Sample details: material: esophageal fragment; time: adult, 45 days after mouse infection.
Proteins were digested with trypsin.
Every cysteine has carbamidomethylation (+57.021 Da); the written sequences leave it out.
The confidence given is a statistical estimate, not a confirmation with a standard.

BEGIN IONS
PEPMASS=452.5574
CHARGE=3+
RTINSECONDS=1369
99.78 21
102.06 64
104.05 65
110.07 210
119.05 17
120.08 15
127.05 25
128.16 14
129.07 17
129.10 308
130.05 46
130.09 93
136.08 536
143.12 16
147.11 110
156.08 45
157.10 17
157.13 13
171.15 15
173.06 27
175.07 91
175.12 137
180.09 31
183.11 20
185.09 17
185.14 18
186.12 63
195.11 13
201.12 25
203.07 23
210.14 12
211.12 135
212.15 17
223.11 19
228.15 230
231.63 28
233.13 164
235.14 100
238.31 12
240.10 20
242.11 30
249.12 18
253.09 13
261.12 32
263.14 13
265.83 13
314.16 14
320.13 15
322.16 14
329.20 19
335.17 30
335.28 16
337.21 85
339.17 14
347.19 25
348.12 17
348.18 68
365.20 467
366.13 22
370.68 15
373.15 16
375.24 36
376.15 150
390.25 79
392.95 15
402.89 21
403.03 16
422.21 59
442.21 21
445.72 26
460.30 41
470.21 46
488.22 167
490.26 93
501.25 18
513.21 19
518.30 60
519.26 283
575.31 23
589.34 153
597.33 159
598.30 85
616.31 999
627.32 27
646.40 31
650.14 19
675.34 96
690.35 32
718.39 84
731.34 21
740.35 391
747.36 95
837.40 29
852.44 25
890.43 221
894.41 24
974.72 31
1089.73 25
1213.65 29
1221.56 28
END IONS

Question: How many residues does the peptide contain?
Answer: 12 residues.

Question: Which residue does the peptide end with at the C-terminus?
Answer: K, that is, lysine.

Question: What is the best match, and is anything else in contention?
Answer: ARHPYDPPSGMK 99%

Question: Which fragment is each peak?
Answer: {"104.05": "imm M", "110.07": "imm H", "129.10": "y1-18", "130.09": "y1-17", "136.08": "imm Y", "147.11": "y1", "157.10": "int PS-28", "185.09": "int PS", "195.11": "int PP", "210.14": "b2-18", "211.12": "b2-17", "228.15": "b2", "231.63": "b4^2+", "233.13": "int PY-28", "242.11": "int PSG", "261.12": "int PY", "335.17": "y3", "337.21": "a3", "339.17": "int PPSG", "347.19": "b3-18", "348.18": "b3-17", "365.20": "b3", "370.68": "b6^2+", "373.15": "int PSGM", "376.15": "int PYD", "422.21": "y4", "470.21": "int PPSGM", "501.25": "y5-18", "513.21": "int HPYD", "519.26": "y5", "598.30": "y6-18", "616.31": "y6", "731.34": "y7", "740.35": "b6", "837.40": "b7", "894.41": "y8"}

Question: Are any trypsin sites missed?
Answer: 1, after R2.

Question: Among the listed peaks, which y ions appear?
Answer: y1, y3, y4, y5, y6, y7 and y8.